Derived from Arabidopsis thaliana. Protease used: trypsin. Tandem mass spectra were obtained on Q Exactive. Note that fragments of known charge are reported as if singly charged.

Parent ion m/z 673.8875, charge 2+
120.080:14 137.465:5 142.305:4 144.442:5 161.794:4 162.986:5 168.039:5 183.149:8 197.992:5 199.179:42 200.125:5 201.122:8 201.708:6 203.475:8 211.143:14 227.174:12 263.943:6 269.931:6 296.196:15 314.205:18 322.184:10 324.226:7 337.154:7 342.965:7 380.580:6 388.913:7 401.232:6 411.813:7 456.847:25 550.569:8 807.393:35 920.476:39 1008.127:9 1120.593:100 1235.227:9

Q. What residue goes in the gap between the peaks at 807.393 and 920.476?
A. The spacing comes out at 113.083. That corresponds to leucine or isoleucine (L/I), residue mass 113.084.

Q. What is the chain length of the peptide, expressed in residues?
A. Number of residues: 11.

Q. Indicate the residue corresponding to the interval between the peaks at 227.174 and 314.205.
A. The distance between the peaks is 87.031, which fits the residue mass of serine (S), 87.032.

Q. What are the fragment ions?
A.
| m/z | ion |
|---|---|
| 120.08 | Imm-F |
| 199.18 | a_2 |
| 201.12 | internal-LS |
| 227.17 | b_2 |
| 296.20 | b_3-18 |
| 314.21 | b_3 |
| 322.18 | y_2 |
| 807.39 | y_6 |
| 920.48 | y_7 |
| 1120.59 | y_9 |

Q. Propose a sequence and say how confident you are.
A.
- LLSLIQDELFR: confident

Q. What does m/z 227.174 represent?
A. The peak at m/z 227.174 comes from b_2, that is, the first 2 residues (LL), charge 1+.

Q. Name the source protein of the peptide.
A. ARF guanine-nucleotide exchange factor GNOM (GN, Q42510), residues 374 to 384 (other genes whose proteins hold it: 4).